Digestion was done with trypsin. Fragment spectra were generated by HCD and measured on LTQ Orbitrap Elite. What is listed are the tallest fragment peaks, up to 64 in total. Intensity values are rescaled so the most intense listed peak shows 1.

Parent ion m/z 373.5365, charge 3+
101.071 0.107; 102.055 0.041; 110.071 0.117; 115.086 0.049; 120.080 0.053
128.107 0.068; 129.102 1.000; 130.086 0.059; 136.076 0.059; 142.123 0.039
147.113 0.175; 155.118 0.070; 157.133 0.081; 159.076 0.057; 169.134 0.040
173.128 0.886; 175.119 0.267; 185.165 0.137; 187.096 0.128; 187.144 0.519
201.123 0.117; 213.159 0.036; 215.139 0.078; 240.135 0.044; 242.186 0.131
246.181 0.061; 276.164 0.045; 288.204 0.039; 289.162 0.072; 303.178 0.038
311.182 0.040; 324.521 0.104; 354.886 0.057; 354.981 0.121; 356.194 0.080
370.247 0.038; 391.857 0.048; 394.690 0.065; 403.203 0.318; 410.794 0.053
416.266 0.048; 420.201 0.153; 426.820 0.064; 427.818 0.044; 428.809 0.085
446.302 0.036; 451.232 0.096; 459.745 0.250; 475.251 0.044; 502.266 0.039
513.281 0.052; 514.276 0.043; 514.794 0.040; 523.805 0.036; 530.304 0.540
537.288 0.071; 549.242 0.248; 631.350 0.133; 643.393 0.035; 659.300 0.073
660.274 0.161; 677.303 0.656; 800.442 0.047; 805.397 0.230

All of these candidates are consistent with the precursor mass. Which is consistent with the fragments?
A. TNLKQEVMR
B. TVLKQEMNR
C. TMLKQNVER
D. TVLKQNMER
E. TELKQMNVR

B = TVLKQEMNR. Matched b and y ions by option: 1 for A, 9 for B, 1 for C, 7 for D and 1 for E.

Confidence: 99%
Peaks accounted for: y1 = 175.119; y2 = 289.162; y3 = 420.201; y4 = 549.242; y5 = 677.303; y6 = 805.397; y6++ = 403.203; y7++ = 459.745; b2 = 201.123; y5-NH3 = 660.274; y6-NH3++ = 394.690; y7-NH3++ = 451.232; a2 = 173.128; internal VL-CO = 185.165; internal VL = 213.159; internal LK = 242.186; internal LKQ = 370.247; immonium Q = 101.071; immonium E = 102.055